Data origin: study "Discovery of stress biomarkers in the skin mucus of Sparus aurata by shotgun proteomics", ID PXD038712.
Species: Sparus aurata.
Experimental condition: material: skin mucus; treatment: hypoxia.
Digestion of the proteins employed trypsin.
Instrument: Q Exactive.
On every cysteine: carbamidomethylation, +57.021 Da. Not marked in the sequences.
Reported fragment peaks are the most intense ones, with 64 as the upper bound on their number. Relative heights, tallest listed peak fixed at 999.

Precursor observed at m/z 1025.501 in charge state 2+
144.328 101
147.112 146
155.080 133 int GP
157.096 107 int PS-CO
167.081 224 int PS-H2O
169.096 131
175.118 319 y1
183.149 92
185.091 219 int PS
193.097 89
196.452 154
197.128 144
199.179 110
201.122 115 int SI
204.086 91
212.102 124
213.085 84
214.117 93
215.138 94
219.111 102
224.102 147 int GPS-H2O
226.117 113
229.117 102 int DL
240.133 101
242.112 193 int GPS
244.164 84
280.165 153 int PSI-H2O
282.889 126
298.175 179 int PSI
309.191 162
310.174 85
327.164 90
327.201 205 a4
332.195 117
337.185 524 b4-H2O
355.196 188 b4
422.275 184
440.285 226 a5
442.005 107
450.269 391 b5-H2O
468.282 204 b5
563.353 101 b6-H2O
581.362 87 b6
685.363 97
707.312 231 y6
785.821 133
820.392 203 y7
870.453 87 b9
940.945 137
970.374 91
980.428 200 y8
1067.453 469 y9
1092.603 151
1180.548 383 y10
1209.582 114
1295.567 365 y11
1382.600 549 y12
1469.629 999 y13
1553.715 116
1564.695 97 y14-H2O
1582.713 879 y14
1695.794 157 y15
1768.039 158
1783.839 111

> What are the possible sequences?
IGPSILSSDLSCLGSECVR (0.99)